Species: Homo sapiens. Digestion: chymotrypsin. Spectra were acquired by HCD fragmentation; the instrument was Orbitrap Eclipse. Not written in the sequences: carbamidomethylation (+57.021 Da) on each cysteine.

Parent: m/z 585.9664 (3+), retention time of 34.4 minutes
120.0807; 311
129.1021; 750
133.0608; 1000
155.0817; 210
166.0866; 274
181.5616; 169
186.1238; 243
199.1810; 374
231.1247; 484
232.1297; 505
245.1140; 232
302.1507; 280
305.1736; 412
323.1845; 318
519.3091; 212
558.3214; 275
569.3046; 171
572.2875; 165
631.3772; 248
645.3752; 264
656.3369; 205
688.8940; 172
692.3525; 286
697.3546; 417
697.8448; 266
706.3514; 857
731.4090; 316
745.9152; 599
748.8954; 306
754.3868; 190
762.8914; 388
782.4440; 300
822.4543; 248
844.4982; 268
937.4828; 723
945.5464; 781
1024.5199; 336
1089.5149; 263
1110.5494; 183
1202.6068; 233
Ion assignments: 120.0807 [imm F] | 133.0608 [y1+] | 186.1238 [b2+] | 232.1297 [y2+] | 302.1507 [PGF internal] | 305.1736 [b3-H2O+] | 323.1845 [b3+] | 519.3091 [b5+] | 572.2875 [PVSCK internal] | 697.3546 [b13-H2O++] | 697.8448 [b13-NH3++] | 706.3514 [b13++] | 754.3868 [b14-NH3++] | 762.8914 [b14++] | 1110.5494 [b10+]
First choice: GKHPVSCKDTPGFIVN 0.90
Mods: only the fixed ones
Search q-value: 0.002
Protein match: Hydroxyacyl-coenzyme A dehydrogenase, mitochondrial (HADH, Q16836)
Position in protein: 205-220
Taxon: Homo sapiens
Termini: one end was not made by the enzyme
Order not shown by the fragments: G1-K2, P4-V5, S6-T10, P11-F13